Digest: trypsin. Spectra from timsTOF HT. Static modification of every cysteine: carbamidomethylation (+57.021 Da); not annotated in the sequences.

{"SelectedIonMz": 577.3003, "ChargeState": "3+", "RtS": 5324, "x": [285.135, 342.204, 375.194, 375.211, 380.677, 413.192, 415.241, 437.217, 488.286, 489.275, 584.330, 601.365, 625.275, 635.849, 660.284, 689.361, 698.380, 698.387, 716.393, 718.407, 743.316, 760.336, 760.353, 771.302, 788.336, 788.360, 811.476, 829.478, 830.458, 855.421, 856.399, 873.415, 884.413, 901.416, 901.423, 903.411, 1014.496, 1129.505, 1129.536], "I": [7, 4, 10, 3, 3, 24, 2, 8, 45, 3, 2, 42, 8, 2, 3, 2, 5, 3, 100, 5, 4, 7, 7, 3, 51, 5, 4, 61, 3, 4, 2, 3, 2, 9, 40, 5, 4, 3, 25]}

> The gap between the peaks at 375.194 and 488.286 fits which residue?
The residue mass of leucine or isoleucine (L/I) is 113.084, which matches the gap of 113.092.

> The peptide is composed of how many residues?
Length: 14 residues.

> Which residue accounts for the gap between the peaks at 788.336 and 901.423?
The match is leucine or isoleucine (L/I): gap 113.087, residue mass 113.084.

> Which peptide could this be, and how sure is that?
FHQPDYILDLLEAR (prob. 99%)

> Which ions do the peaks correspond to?
716.393 is y6 | 829.478 is y7 | 788.336 is b6 | 488.286 is y4 | 601.365 is y5 | 901.423 is b7 | 1129.536 is b9 | 413.192 is b3 | 375.194 is y3 | 625.275 is b5 | 760.336 is a6 | 285.135 is b2 | 698.380 is y6-18 | 1014.496 is b8 | 811.476 is y7-18 | 342.204 is int. ILD | 771.302 is b6-17 | 415.241 is y7^2 | 584.330 is y5-17

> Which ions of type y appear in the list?
y3, y4, y5, y6 and y7.

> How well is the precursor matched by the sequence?
By calculation the m/z is 577.3018, which means an error of -2.6 ppm.

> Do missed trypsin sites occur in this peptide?
None were missed.

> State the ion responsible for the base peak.
m/z 716.393 is due to y6, that is, the last 6 residues (DLLEAR), charge 1+.